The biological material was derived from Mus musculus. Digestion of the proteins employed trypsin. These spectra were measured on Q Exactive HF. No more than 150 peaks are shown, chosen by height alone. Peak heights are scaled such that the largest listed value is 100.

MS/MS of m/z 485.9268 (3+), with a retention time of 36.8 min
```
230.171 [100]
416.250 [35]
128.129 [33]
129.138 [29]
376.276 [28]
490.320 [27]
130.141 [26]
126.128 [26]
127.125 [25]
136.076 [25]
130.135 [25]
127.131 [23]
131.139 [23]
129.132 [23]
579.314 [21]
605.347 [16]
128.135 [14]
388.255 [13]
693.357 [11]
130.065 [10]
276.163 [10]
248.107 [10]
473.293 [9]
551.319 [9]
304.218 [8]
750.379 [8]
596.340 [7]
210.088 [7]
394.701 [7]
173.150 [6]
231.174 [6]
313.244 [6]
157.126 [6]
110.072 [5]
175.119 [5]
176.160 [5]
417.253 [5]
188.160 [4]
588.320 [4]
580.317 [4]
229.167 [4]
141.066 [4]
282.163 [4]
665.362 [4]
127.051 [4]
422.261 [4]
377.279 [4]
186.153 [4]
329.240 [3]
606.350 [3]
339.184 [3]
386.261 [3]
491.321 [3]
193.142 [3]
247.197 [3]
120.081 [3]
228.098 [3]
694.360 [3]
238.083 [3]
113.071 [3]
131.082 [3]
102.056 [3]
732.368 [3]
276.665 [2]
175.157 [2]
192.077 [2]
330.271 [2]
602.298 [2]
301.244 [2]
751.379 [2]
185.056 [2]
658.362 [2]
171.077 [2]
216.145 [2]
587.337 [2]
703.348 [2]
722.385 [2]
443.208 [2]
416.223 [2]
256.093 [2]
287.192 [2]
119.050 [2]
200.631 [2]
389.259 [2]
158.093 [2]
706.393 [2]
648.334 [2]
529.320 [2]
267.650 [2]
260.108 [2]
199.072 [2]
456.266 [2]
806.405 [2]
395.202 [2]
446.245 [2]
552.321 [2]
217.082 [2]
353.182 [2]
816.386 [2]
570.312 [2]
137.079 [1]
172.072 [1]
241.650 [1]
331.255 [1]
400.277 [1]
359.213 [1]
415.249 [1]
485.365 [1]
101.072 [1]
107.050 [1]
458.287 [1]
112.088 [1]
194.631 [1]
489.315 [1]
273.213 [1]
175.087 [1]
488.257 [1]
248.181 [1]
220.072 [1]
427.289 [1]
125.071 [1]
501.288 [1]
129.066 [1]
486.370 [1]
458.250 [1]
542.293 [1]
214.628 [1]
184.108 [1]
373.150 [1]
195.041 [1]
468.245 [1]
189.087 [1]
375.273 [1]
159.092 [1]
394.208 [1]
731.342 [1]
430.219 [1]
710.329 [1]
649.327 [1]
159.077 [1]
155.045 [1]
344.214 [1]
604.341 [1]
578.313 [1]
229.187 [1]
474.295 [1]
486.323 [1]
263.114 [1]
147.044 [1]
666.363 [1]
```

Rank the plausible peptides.
(tmt)-WYNGTDNK(tmt) - 99%

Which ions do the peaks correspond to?
376.276 [y1]; 490.320 [y2]; 605.347 [y3]; 706.393 [y4]; 416.250 [b1]; 579.314 [b2]; 693.357 [b3]; 750.379 [b4]; 473.293 [y2-NH3]; 587.337 [y3-H2O]; 588.320 [y3-NH3]; 732.368 [b4-H2O]; 388.255 [a1]; 551.319 [a2]; 665.362 [a3]; 722.385 [a4]; 136.076 [imm. Y]; 159.092 [imm. W]; 230.171 [intact tag]; 126.128 [reporter]; 127.125 [reporter]; 127.131 [reporter]; 128.129 [reporter]; 128.135 [reporter]; 129.132 [reporter]; 129.138 [reporter]; 130.135 [reporter]; 130.141 [reporter]; 131.139 [reporter]; 137.079 [imm. Y isotope]; 231.174 [intact tag isotope]; 377.279 [y1 isotope]; 389.259 [a1 isotope]; 417.253 [b1 isotope]; 474.295 [y2-NH3 isotope]; 491.321 [y2 isotope]; 552.321 [a2 isotope]; 580.317 [b2 isotope]; 606.350 [y3 isotope]; 666.363 [a3 isotope]; 694.360 [b3 isotope]; 751.379 [b4 isotope]

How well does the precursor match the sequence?
The m/z should be 485.9259 in theory, so the error is +1.8 ppm.

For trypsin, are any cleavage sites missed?
Missed sites: 0.

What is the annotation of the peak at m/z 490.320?
Ion: y2. m/z: 490.320. Corresponds to the last 2 residues (NK), charge 1+.

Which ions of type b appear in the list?
b1, b2, b3 and b4.